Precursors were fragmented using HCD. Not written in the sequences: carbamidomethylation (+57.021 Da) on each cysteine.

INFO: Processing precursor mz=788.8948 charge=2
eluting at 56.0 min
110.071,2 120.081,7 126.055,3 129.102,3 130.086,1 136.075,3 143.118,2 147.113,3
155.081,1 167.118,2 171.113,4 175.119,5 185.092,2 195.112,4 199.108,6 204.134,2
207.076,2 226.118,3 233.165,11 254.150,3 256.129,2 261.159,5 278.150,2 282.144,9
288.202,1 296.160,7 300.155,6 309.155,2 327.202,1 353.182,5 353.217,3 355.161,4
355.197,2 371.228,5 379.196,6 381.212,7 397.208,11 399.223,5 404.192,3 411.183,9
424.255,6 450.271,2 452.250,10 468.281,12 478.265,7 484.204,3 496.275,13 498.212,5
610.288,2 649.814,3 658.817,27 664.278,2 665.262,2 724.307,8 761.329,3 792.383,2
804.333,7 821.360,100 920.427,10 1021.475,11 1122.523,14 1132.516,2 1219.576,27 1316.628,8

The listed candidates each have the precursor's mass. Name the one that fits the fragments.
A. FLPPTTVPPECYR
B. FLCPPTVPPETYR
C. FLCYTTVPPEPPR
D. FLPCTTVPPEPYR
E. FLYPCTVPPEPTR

Choose A, FLPPTTVPPECYR.

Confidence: 0.99
Peak identities: 120.081 (Imm-F), 136.075 (Imm-Y), 167.118 (int PP-CO), 171.113 (int PT-CO), 175.119 (y1), 195.112 (int PP), 199.108 (int PT), 233.165 (a2), 261.159 (b2), 278.150 (int PPT-H2O), 282.144 (int PTT-H2O), 296.160 (int PPT), 300.155 (int PTT), 397.208 (int PPTT), 399.223 (int PTTV), 411.183 (y6 2+), 496.275 (int PPTTV), 498.212 (y3), 610.288 (y10 2+), 649.814 (y11-H2O 2+), 658.817 (y11 2+), 724.307 (y5), 804.333 (y6-NH3), 821.360 (y6), 920.427 (y7), 1021.475 (y8), 1122.523 (y9), 1219.576 (y10), 1316.628 (y11)